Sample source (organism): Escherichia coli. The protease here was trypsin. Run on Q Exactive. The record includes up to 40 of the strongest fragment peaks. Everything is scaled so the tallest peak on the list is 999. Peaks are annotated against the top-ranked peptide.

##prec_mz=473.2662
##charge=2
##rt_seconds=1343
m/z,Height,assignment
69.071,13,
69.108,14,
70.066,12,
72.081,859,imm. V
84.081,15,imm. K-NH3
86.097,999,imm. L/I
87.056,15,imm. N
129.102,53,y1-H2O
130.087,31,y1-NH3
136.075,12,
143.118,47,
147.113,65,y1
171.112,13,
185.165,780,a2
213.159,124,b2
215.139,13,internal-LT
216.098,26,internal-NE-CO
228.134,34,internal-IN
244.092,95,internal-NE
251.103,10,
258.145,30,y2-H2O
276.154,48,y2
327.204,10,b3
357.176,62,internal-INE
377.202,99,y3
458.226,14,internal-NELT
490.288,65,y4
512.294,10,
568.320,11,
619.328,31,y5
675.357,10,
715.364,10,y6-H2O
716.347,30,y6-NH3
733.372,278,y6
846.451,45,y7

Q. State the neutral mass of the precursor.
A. Using (m/z − 1.00728) × 2, the mass is 944.518 Da.

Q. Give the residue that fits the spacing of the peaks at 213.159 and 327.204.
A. Difference 114.045, in line with asparagine (N) (residue mass 114.043).

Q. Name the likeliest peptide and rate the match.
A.
* VINELTEK (99%)

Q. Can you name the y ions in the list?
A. y1, y2, y3, y4, y5, y6 and y7.

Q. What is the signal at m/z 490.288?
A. m/z 490.288 is due to y4, that is, the last 4 residues (LTEK), charge 1+.

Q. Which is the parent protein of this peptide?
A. Shikimate kinase 1 (aroK, P0A6D9), residues 66 to 73.

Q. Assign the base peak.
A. That peak, m/z 86.097, is imm. L/I: the immonium ion of leucine or isoleucine.